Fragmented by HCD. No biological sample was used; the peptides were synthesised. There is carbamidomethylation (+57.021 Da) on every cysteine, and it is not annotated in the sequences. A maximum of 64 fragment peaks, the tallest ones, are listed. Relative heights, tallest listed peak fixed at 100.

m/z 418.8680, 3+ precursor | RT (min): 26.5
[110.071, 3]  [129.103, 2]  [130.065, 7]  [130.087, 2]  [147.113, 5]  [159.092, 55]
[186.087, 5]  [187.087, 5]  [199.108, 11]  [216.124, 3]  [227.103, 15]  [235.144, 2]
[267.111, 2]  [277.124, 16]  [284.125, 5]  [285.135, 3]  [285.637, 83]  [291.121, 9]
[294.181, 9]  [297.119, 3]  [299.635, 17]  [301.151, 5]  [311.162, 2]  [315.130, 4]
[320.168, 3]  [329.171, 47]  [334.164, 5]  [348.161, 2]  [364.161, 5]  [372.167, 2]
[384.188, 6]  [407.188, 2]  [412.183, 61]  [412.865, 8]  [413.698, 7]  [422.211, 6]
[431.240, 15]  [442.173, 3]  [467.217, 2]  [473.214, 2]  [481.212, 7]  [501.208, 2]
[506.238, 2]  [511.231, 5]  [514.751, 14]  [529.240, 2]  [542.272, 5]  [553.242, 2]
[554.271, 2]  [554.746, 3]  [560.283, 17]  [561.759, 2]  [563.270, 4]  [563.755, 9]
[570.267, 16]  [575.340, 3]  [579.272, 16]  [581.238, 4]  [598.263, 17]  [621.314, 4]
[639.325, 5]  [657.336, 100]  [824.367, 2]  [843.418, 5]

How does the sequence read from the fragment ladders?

The neutral mass is 1253.582 Da for the 3+ precursor at m/z 418.8680.

Take water plus a proton (19.018) as the start and read the y series from the C-terminus:
y1 147.113: +128.095 = K
y2 294.181: +147.068 = F
y3 431.240: +137.059 = H
y4 560.283: +129.043 = E
y5 657.336: +97.053 = P
y6 843.418: +186.082 = W
End of the y ladder to MH+: 411.17 = an unassigned stretch

The b series is read from the N-terminus and starts from a proton (1.007):
b2 227.103: +226.096 = possibly E + P
b3 284.125: +57.022 = G
b4 412.183: +128.058 = Q
b5 598.263: +186.080 = W

Result: (226.096 Da)GQWPEHFK, incomplete where a mass is shown.

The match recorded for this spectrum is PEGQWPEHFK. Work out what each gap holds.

PE accounts for the 226.096 gap (calc. 226.095).
Calculated mass 1253.583 Da; observed 1253.582 Da.

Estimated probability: 99%
Peak annotations: y1 = 147.113; y2 = 294.181; y3 = 431.240; y3++ = 216.124; y4 = 560.283; y5 = 657.336; y5++ = 329.171; y6 = 843.418; y6++ = 422.211; y8++ = 514.751; y9++ = 579.272; b2 = 227.103; b3 = 284.125; b4 = 412.183; b5 = 598.263; b8++ = 481.212; b9++ = 554.746; y1-H2O = 129.103; y1-NH3 = 130.087; y4-H2O = 542.272; y5-H2O = 639.325; y5-H2O++ = 320.168; y6-NH3++ = 413.698; y8-NH3++ = 506.238; y9-H2O++ = 570.267; b5-NH3 = 581.238; a2 = 199.108; a4 = 384.188; precursor-H2O+++ = 412.865; int(GQ) = 186.087; int(EH) = 267.111; int(HF) = 285.135; int(EGQ-H2O) = 297.119; int(EGQ) = 315.130; int(PEH) = 364.161; int(GQW) = 372.167; int(EGQW) = 501.208; int(PEHF) = 511.231; Imm-H = 110.071; Imm-W = 159.092